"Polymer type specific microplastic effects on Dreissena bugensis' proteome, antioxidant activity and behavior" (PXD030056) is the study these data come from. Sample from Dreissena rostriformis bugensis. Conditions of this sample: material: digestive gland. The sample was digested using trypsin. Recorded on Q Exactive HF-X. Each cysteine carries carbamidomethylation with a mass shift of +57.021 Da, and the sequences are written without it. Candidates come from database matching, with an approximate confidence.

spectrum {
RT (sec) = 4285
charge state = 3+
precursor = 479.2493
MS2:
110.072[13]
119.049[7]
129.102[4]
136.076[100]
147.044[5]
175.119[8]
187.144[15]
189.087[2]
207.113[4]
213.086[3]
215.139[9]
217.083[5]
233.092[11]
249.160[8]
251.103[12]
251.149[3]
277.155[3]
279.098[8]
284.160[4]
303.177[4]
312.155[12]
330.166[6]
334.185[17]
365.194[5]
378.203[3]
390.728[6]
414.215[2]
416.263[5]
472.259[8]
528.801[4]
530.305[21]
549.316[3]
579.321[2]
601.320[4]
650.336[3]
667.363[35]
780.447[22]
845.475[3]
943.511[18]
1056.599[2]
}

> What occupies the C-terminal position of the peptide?
Arginine (R).

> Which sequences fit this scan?
1. YDTLYLHNIQR	0.99

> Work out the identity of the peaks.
[(175.119, "y1 +R"), (303.177, "y2 +Q"), (416.263, "y3 +I"), (530.305, "y4 +N"), (667.363, "y5 +H"), (334.185, "y5 2+"), (780.447, "y6 +L"), (390.728, "y6 2+"), (943.511, "y7 +Y"), (472.259, "y7 2+"), (1056.599, "y8 +L"), (528.801, "y8 2+"), (579.321, "y9 2+ +T"), (279.098, "b2 +YD"), (650.336, "y5-NH3"), (251.103, "a2"), (187.144, "TL-CO internal"), (189.087, "DT-CO internal"), (215.139, "TL internal"), (217.083, "DT internal"), (249.160, "LY-CO internal"), (251.149, "LH internal"), (277.155, "LY internal"), (312.155, "DTL-H2O internal"), (330.166, "DTL internal"), (365.194, "LHN internal"), (378.203, "TLY internal"), (414.215, "YLH internal"), (110.072, "immonium H"), (136.076, "immonium Y")]

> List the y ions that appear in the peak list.
y1, y2, y3, y4, y5, y6, y7, y8 and y9.

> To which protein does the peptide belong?
Uncharacterized protein (DPMN_088269, A0A9D4KUR2, Dreissena polymorpha), residues 71 to 81.

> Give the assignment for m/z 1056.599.
The identity of the m/z 1056.599 peak is y8: the last 8 residues (LYLHNIQR), charge 1+.